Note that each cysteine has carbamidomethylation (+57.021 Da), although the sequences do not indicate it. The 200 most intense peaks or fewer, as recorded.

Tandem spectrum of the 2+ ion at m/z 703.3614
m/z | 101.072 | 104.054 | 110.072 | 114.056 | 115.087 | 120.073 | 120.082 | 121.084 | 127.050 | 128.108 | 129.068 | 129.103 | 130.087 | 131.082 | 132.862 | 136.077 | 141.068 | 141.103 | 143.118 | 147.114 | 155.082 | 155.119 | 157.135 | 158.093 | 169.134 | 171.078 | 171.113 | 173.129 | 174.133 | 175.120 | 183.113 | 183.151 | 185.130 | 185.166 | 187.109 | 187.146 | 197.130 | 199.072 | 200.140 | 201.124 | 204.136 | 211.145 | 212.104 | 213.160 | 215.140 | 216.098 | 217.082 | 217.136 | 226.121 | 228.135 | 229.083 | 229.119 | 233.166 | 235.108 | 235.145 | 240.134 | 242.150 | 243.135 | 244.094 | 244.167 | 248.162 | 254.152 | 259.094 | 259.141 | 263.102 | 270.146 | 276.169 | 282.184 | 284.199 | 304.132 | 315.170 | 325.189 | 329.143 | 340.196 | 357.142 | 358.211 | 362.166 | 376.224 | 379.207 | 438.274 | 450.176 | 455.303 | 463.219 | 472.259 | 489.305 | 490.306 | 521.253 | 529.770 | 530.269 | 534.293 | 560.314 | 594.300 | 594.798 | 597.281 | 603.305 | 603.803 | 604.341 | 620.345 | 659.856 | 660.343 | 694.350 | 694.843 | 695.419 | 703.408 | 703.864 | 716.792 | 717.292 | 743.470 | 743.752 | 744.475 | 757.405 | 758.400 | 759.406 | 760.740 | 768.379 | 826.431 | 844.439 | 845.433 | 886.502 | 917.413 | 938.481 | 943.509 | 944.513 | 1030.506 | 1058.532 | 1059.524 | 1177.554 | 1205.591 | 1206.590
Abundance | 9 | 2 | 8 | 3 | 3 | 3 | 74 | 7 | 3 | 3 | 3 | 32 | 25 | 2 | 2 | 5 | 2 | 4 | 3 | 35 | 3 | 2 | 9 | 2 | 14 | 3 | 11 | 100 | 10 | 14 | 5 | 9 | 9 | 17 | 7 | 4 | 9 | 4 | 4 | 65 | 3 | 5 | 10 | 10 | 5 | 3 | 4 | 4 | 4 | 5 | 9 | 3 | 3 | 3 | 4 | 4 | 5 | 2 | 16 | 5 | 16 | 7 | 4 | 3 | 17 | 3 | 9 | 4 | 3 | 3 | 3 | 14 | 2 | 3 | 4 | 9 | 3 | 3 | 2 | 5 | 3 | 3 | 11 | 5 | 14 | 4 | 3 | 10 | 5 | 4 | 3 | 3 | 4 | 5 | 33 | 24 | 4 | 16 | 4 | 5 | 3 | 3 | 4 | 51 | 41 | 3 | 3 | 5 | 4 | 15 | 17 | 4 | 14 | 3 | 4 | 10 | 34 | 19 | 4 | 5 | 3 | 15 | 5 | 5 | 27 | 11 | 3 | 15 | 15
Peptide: SLFDVSHMLQTK (prob. 0.90)
PTMs: none
Mass error: +0.8 ppm
Bonds covered: 11 of 11
Protein match: Aminomethyltransferase, mitochondrial (AMT, P48728)
Location: 77-88
Observed mass: 1404.708 Da
Labelled peaks: [(147.114, "y1 +K"), (248.162, "y2 +T"), (376.224, "y3 +Q"), (489.305, "y4 +L"), (620.345, "y5 +M"), (757.405, "y6 +H"), (379.207, "y6^2"), (844.439, "y7 +S"), (943.509, "y8 +V"), (472.259, "y8^2"), (1058.532, "y9 +D"), (529.770, "y9^2"), (1205.591, "y10 +F"), (603.305, "y10^2"), (659.856, "y11^2 +L"), (201.124, "b2 +SL"), (463.219, "b4 +FD"), (917.413, "b8"), (1030.506, "b9 +L"), (129.103, "y1-H2O"), (130.087, "y1-NH3"), (358.211, "y3-H2O"), (826.431, "y7-H2O"), (521.253, "y9-NH3^2"), (594.300, "y10-H2O^2"), (594.798, "y10-NH3^2"), (183.113, "b2-H2O"), (768.379, "b7-H2O"), (173.129, "a2"), (694.350, "precursor-H2O^2"), (694.843, "precursor-NH3^2"), (187.109, "internal VS"), (235.108, "internal FD-CO"), (242.150, "internal LQ"), (263.102, "internal FD"), (101.072, "imm Q"), (104.054, "imm M"), (110.072, "imm H"), (120.082, "imm F"), (121.084, "imm F 13C"), (174.133, "a2 13C"), (490.306, "y4 13C"), (530.269, "y9^2 13C"), (603.803, "y10^2 13C"), (944.513, "y8 13C"), (1206.590, "y10 13C")]

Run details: Sample organism: Homo sapiens. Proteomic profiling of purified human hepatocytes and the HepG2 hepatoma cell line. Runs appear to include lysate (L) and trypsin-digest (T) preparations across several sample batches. Recorded for this sample: method: Q Exactive, LC-MS/MS. The peptide ions were fragmented by HCD.